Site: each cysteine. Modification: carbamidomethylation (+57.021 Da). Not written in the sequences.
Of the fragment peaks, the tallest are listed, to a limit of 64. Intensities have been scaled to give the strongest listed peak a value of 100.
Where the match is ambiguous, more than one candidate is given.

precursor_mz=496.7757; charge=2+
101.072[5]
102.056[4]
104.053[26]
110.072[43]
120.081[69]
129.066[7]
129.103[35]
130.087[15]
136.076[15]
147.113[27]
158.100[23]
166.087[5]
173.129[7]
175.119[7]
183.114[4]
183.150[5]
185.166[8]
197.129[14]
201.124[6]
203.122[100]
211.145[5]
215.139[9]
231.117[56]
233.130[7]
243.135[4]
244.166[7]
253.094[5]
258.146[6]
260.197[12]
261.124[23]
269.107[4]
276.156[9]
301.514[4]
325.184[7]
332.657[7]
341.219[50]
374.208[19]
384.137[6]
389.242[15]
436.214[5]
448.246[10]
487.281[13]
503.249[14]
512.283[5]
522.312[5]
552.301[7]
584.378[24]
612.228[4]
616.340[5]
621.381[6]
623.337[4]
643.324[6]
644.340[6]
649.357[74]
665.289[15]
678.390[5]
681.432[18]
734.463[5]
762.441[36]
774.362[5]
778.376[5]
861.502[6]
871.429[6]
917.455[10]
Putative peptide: MVIPYIEK
Estimated probability: 99%
Molecular formula: C47H77N9O12S; Calculated mass: 991.5412 Da; Error: -4.4 ppm; Backbone bonds with an ion: 7 of 7; Protein: Ubiquinone biosynthesis protein (COQ9, A0A8V0ZV16); Neutral mass: 991.537 Da; Stretches of unproven order: none
Marked peaks: {"203.122": "a2", "649.357": "y5", "231.117": "b2", "762.441": "y6", "129.103": "y1-H2O", "147.113": "y1", "104.053": "imm M", "261.124": "PY internal", "374.208": "IPY internal", "136.076": "imm Y", "130.087": "y1-NH3", "389.242": "y3", "503.249": "PYIE internal", "276.156": "y2", "215.139": "IE-CO internal", "325.184": "y5++", "233.130": "PY-CO internal", "552.301": "y4", "258.146": "y2-H2O", "861.502": "y7", "183.150": "IP-CO internal", "211.145": "IP internal", "102.056": "imm E", "243.135": "IE internal"}

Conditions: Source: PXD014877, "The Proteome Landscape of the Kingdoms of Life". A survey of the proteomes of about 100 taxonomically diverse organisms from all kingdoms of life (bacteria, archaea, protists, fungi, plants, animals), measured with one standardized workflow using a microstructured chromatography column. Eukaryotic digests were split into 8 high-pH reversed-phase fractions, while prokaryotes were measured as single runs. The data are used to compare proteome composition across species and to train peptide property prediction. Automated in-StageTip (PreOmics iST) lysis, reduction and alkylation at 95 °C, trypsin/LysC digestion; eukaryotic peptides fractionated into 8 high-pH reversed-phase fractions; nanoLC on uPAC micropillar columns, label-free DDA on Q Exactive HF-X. The digesting enzyme was trypsin. The technique used to fragment the peptides was HCD.